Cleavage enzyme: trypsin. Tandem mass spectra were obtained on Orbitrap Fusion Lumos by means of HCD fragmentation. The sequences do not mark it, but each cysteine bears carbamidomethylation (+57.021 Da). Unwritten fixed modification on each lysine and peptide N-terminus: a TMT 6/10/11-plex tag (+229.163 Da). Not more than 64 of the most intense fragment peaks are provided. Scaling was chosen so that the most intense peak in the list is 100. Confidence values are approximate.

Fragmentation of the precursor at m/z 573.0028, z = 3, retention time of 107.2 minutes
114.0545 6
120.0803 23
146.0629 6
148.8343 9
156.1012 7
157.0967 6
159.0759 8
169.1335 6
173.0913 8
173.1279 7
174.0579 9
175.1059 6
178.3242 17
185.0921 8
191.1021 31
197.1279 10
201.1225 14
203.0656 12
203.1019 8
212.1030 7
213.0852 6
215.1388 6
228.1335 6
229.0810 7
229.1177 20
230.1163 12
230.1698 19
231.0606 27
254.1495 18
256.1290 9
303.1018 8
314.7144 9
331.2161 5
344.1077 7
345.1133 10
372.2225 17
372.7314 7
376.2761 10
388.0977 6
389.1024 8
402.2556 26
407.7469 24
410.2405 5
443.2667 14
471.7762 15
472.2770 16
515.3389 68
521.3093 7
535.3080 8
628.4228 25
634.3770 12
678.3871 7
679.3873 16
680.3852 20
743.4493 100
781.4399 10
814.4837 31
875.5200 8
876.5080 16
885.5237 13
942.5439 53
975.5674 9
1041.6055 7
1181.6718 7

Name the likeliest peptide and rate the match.
TALLDAAGVASLLTTA
Conf.: 99%

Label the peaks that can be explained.
173.0913	y2-H2O
191.1021	y2
228.1335	internal AGV
230.1698	cleaved tag
331.2161	b1
402.2556	b2
515.3389	b3
628.4228	b4
743.4493	b5
814.4837	b6
885.5237	b7
942.5439	b8
1041.6055	b9
1181.6718	b11-H2O

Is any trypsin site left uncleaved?
It has none.